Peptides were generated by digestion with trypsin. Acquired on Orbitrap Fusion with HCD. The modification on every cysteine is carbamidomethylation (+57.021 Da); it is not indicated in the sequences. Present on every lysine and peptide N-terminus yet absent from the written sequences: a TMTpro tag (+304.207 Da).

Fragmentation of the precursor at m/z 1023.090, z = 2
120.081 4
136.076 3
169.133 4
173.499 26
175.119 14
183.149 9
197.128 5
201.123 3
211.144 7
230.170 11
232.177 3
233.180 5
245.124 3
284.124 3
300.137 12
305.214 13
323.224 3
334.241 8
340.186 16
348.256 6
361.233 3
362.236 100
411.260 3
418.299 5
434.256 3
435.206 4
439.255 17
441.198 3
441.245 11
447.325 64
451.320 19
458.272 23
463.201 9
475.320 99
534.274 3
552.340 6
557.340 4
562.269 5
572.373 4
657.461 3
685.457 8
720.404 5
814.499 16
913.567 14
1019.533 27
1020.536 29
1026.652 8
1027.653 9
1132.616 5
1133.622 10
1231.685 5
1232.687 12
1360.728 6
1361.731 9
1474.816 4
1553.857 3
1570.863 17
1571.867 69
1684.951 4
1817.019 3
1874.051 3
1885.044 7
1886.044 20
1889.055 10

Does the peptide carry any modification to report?
Nope.

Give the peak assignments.
175.119 -> y1 | 458.272 -> y4 | 557.340 -> y5 | 720.404 -> y6 | 1019.533 -> y9 | 1132.616 -> y10 | 1231.685 -> y11 | 1360.728 -> y12 | 1570.863 -> y14 | 362.236 -> b1 | 475.320 -> b2 | 572.373 -> b3 | 685.457 -> b4 | 814.499 -> b5 | 913.567 -> b6 | 1026.652 -> b7 | 1684.951 -> b13 | 245.124 -> y2-NH3 | 441.245 -> y4-NH3 | 334.241 -> a1 | 447.325 -> a2 | 657.461 -> a4 | 169.133 -> int. VP-CO | 183.149 -> int. IP-CO | 197.128 -> int. VP | 211.144 -> int. IP | 300.137 -> int. PMA | 340.186 -> int. PIE | 439.255 -> int. PIEV | 463.201 -> int. PMAY | 552.340 -> int. PIEVI | 562.269 -> int. PMAYV | 136.076 -> immonium Y | 305.214 -> intact tag | 1020.536 -> y9 M+1 | 1027.653 -> b7 M+1 | 1361.731 -> y12 M+1

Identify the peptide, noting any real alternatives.
GIPIEVIPMAYVPVSR
ID confidence: firm, 99%
Other candidates: -

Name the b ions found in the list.
b1, b2, b3, b4, b5, b6, b7 and b13.

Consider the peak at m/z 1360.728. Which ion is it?
The peak at m/z 1360.728 is assigned to y12, which represents the last 12 residues (EVIPMAYVPVSR), charge 1+.

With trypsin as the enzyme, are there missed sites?
No missed sites.